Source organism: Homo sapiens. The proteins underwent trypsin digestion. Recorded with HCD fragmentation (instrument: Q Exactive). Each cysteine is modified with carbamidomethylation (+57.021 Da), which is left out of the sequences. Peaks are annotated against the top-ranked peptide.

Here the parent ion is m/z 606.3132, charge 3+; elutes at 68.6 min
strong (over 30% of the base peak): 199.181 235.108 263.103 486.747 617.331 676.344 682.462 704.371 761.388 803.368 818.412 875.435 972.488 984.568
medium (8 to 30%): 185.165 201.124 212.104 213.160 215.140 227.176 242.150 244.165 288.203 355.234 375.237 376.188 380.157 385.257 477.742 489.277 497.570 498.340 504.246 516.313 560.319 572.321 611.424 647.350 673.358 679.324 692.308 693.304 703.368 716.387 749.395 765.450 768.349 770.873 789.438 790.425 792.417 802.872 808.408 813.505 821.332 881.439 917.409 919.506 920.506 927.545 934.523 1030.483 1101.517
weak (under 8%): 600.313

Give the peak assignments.
- 288.20: y2+
- 375.24: y3+
- 489.28: y4+
- 560.32: y5+
- 647.35: y6+
- 704.37: y7+
- 761.39: y8+
- 818.41: y9+
- 875.44: y10+
- 972.49: y11+
- 486.75: y11++
- 263.10: b2+
- 376.19: b3+
- 504.25: b4+
- 617.33: b5+
- 477.74: y11-H2O++
- 235.11: a2+
- 600.31: parent-H2O+++
- 185.17: int. LV-CO
- 201.12: int. SL
- 212.10: int. PGG
- 213.16: int. LV
- 242.15: int. LQ
- 355.23: int. LQL

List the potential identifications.
DFLQLVEPGGGGSANSLR (confidence 0.99)

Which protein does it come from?
Semaphorin-3B (SEMA3B, Q13214), residues 691 to 708.

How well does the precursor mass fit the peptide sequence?
The deviation from the calculated m/z of 606.3111 is +3.4 ppm.